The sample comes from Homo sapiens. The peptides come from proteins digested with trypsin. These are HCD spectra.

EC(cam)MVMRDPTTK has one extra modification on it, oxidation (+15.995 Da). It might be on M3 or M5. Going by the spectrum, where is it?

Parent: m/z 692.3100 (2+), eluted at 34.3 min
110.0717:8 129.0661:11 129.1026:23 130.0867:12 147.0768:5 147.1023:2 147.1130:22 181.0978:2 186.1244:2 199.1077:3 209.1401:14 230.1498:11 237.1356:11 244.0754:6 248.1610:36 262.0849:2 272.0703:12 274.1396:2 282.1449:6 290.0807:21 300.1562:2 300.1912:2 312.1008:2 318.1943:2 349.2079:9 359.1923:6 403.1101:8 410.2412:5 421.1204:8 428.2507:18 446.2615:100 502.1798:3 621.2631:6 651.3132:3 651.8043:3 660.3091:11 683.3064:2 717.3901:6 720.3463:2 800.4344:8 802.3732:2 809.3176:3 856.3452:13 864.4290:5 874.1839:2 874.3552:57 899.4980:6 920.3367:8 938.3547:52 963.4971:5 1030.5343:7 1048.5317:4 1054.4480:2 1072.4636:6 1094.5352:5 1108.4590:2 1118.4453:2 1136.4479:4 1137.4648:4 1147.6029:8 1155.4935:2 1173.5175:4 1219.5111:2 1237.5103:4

The position is M5, as in EC(cam)MVM(ox)RDPTTK. Fits M5, not M3: b3 at 421.1204, y7 at 864.4290 and y8 at 963.4971.

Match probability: 99%
Identified fragments: 129.1026 is y1-H2O | 130.0867 is y1-NH3 | 147.1130 is y1 | 181.0978 is internal PT-H2O | 199.1077 is internal PT | 230.1498 is y2-H2O | 248.1610 is y2 | 262.0849 is a2 | 272.0703 is b2-H2O | 282.1449 is internal PTT-H2O | 290.0807 is b2 | 300.1562 is internal PTT | 349.2079 is y3 | 403.1101 is b3-H2O | 421.1204 is b3 | 428.2507 is y4-H2O | 446.2615 is y4 | 502.1798 is b4-H2O | 660.3091 is prec-CH4SO(2+) | 683.3064 is prec-H2O(2+) | 717.3901 is y6 | 864.4290 is y7 | 874.3552 is b7-CH4SO | 899.4980 is y8-CH4SO | 920.3367 is b7-H2O | 938.3547 is b7 | 963.4971 is y8 | 1030.5343 is y9-CH4SO | 1072.4636 is b9-CH4SO | 1094.5352 is y9 | 1108.4590 is a9 | 1118.4453 is b9-H2O | 1136.4479 is b9 | 1237.5103 is b10